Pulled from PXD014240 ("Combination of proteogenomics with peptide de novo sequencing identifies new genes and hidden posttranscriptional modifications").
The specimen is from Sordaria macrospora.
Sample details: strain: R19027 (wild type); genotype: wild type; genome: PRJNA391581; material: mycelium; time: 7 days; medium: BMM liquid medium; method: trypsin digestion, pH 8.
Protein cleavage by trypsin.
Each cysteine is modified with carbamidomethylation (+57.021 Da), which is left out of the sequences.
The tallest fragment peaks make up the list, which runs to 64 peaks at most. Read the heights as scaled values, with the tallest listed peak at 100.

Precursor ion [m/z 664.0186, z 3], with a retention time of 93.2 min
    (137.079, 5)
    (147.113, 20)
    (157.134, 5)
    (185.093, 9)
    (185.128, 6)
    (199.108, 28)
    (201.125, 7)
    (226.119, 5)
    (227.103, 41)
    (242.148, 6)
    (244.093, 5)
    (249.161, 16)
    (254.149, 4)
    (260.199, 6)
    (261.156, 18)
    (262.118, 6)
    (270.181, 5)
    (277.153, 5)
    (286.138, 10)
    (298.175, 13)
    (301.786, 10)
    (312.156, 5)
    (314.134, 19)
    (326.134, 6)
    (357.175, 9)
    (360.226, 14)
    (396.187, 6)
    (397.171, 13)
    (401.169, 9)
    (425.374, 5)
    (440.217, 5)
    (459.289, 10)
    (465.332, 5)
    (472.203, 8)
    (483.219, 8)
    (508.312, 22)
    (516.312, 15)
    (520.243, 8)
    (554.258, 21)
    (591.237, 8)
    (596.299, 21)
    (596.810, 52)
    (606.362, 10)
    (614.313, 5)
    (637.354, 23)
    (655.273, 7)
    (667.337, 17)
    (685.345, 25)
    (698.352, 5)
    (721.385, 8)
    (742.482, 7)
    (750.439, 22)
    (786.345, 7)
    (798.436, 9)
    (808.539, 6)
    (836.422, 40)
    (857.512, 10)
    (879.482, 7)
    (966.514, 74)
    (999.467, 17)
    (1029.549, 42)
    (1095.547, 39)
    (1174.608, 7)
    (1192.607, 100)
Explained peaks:
y1	147.11
y2	260.20
y4	508.31
y5	637.35
y6	750.44
y7	879.48
y8	966.51
y9	1095.55
y10	1192.61
y10++	596.81
b6	614.31
b7	685.35
b8	798.44
y10-H2O	1174.61
b3-NH3	326.13
b4-H2O	396.19
b4-NH3	397.17
b6-H2O	596.30
b7-H2O	667.34
internal AL-CO	157.13
internal AL	185.13
internal PE-CO	199.11
internal LS	201.13
internal PE	227.10
internal VDA	286.14
internal PES	314.13
Peptide: QVDALSALPESEIETFLK
Assignment confidence: very strong
Modified residues: none
Elemental formula: C89H144N20O31
Monoisotopic mass: 1989.0306 Da
Cleavages seen: 11 of 17
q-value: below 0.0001
Species: Sordaria macrospora
Precursor neutral mass: 1989.034 Da
Residues the ladder does not order: Q1-S6, T15-F16
Likely interfering peptide: YLDQIEDLYDDFNVVK [z=3] - b2 277.15, y4 459.29, b4 520.24, y5 606.36, y6 721.39